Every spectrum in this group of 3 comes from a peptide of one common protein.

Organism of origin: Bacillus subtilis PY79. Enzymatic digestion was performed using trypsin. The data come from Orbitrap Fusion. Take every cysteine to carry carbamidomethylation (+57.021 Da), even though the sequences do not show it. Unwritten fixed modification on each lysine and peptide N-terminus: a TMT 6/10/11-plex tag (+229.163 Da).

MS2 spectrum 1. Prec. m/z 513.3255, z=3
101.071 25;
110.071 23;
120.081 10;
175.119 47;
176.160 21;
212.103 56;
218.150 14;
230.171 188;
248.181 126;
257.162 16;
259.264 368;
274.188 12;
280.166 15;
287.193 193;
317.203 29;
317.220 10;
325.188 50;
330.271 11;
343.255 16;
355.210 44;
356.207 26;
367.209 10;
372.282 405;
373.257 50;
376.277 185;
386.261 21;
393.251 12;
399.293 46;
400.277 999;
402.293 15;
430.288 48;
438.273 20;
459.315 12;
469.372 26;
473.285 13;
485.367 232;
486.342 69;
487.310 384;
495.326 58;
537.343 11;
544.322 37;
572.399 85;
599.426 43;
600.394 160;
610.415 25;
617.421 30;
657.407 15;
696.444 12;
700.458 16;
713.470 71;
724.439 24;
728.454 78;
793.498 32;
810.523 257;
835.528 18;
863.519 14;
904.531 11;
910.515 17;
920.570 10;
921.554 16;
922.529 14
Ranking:
* SLGIQPNIIVVR (99%)
Annotation: 175.12: y1; 274.19: y2; 373.26: y3; 486.34: y4; 599.43: y5; 713.47: y6; 810.52: y7; 317.20: b1; 430.29: b2; 487.31: b3; 600.39: b4; 728.45: b5; 257.16: y2-NH3; 696.44: y6-NH3; 793.50: y7-NH3; 921.55: y8-NH3; 922.53: b7-NH3; 402.29: a2; 459.32: a3; 572.40: a4; 700.46: a5; 325.19: int. PNI; 438.27: int. PNII; 537.34: int. PNIIV; 101.07: Imm-Q; 230.17: whole tag

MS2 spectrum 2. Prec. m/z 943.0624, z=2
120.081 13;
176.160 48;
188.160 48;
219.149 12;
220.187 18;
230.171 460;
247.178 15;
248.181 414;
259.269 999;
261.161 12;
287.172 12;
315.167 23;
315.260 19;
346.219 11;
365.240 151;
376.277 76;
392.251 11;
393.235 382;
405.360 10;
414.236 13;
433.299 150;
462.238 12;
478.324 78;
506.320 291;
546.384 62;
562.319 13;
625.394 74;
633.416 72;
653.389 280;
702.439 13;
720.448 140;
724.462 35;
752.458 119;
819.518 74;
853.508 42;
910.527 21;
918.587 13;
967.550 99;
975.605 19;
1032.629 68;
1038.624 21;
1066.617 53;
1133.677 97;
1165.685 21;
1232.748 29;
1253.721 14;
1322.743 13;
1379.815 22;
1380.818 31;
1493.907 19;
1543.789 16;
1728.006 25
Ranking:
* YIFVTGGVVSSLGK (99%)
Annotation: 376.28: y1; 433.30: y2; 546.38: y3; 633.42: y4; 720.45: y5; 819.52: y6; 918.59: y7; 975.61: y8; 1032.63: y9; 1133.68: y10; 1232.75: y11; 1379.82: y12; 393.24: b1; 506.32: b2; 653.39: b3; 752.46: b4; 853.51: b5; 910.53: b6; 967.55: b7; 1066.62: b8; 1165.69: b9; 702.44: y5-H2O; 365.24: a1; 478.32: a2; 625.39: a3; 724.46: a4; 1038.62: a8; 261.16: int. IF; 315.17: int. VTGG; 120.08: Imm-F; 230.17: whole tag; 1380.82: y12 M+1

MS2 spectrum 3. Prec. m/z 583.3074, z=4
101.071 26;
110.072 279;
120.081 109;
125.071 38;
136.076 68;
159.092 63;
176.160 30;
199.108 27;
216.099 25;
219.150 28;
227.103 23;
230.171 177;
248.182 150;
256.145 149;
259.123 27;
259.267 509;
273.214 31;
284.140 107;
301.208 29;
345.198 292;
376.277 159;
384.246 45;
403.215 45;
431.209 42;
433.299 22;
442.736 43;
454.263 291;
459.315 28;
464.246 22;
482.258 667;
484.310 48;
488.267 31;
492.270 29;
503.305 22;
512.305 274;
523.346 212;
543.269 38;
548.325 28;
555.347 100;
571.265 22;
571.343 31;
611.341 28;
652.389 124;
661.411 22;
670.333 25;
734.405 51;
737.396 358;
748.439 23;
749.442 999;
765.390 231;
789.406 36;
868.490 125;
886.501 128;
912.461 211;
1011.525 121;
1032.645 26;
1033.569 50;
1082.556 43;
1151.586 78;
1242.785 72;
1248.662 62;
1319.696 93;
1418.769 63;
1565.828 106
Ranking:
* DHPWFVASQFHPEFK (99%)
Annotation: 376.28: y1; 523.35: y2; 652.39: y3; 749.44: y4; 886.50: y5; 1033.57: y6; 1248.66: y8; 1319.70: y9; 1418.77: y10; 1565.83: y11; 345.20: b1; 482.26: b2; 765.39: b4; 912.46: b5; 1011.53: b6; 1082.56: b7; 868.49: y5-H2O; 464.25: b2-H2O; 1151.59: b8-H2O; 454.26: a2; 737.40: a4; 199.11: int. PE-CO; 216.10: int. SQ; 227.10: int. PE; 256.15: int. PW-CO; 284.14: int. PW; 431.21: int. PWF; 101.07: Imm-Q; 110.07: Imm-H; 120.08: Imm-F; 159.09: Imm-W; 230.17: whole tag

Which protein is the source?
CTP synthase (pyrG, P13242).

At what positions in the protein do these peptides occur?
YIFVTGGVVSSLGK (4-17), SLGIQPNIIVVR (201-212), DHPWFVASQFHPEFK (497-511).

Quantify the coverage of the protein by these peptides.
41 of 535 residues, which is 8%.